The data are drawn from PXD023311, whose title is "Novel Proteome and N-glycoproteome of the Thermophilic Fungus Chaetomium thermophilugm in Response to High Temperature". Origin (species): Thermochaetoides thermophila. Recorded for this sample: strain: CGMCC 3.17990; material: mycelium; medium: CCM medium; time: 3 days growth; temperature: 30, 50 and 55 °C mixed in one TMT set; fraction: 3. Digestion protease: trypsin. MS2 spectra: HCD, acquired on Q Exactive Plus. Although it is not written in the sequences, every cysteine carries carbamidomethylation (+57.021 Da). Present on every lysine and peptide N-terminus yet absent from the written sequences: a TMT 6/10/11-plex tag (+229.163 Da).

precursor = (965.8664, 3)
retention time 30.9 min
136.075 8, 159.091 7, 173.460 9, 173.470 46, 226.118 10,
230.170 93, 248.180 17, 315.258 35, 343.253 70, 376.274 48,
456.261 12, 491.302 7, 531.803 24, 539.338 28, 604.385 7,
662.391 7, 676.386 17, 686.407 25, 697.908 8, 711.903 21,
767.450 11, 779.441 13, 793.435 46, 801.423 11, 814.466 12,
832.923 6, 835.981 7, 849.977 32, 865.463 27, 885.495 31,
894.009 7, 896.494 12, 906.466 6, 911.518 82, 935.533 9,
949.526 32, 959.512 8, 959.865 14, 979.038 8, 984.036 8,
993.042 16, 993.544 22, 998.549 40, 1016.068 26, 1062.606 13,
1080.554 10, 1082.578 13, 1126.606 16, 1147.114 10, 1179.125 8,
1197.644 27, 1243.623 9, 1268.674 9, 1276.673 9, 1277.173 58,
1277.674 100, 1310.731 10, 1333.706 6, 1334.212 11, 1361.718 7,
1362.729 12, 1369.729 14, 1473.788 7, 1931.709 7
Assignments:
- 136.08: imm Y
- 226.12: int PQ
- 230.17: whole tag
- 315.26: a1
- 343.25: b1
- 376.27: y1
- 456.26: y5^2+
- 539.34: y2
- 676.39: b7^2+
- 686.41: y3
- 711.90: b8^2+
- 793.44: b9^2+
- 814.47: y4
- 849.98: b10^2+
- 865.46: b5
- 885.50: b11^2+
- 911.52: y5
- 949.53: b12^2+
- 959.87: prec-18^3+
- 984.04: b13-18^2+
- 993.04: b13^2+
- 993.54: b13^2+ iso1
- 998.55: y6
- 1016.07: y13^2+
- 1126.61: y7
- 1147.11: y15^2+
- 1179.13: b16^2+
- 1197.64: y8
- 1277.17: y17^2+
- 1277.67: y17^2+ iso1
- 1310.73: y9
- 1473.79: y10
Peptide: LPYFDKEAYLAQSPQFYK (99%)
Modifications: only the fixed ones; Elemental formula: C131[13C]12H210N25[15N]3O35; Precursor mass error: -1.8 ppm; Intensity explained: 74%; Cleavages seen: 14 of 17; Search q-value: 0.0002; Source protein: Probable aspartate--tRNA ligase, cytoplasmic (CTHT_0014660, G0S1S7); Protein positions: 325-342; Precursor neutral mass: 2894.577 Da